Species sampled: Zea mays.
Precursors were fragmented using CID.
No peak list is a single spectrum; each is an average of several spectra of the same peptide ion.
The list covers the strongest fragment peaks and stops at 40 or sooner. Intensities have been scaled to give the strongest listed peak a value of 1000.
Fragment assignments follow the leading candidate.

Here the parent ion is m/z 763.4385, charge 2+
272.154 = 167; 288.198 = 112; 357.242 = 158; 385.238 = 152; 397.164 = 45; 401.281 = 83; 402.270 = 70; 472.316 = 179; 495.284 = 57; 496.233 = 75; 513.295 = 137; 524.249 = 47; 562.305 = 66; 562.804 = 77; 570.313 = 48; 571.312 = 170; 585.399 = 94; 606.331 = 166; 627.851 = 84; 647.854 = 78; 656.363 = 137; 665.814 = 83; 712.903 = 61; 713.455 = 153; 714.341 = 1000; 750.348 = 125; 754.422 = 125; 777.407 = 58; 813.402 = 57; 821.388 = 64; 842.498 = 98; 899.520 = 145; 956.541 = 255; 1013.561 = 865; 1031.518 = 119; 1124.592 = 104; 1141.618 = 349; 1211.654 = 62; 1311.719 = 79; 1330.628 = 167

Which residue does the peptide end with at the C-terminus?
Arginine (R)

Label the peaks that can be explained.
- 272.154: b3
- 288.198: y2
- 357.242: a4
- 385.238: b4
- 401.281: y3
- 472.316: y4
- 495.284: b5-H2O
- 513.295: b5
- 562.305: y11-H2O++
- 562.804: y11-NH3++
- 570.313: b6
- 571.312: y11++
- 585.399: y5
- 627.851: y12++
- 647.854: y13-NH3++
- 656.363: y13++
- 712.903: y14++
- 713.455: y6
- 754.422: precursor-H2O++
- 813.402: b9
- 842.498: y7
- 899.520: y8
- 956.541: y9
- 1013.561: y10
- 1124.592: y11-NH3
- 1141.618: y11
- 1311.719: y13

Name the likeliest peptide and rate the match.
TLGLQGGGEQIAIIR (prob. 99%)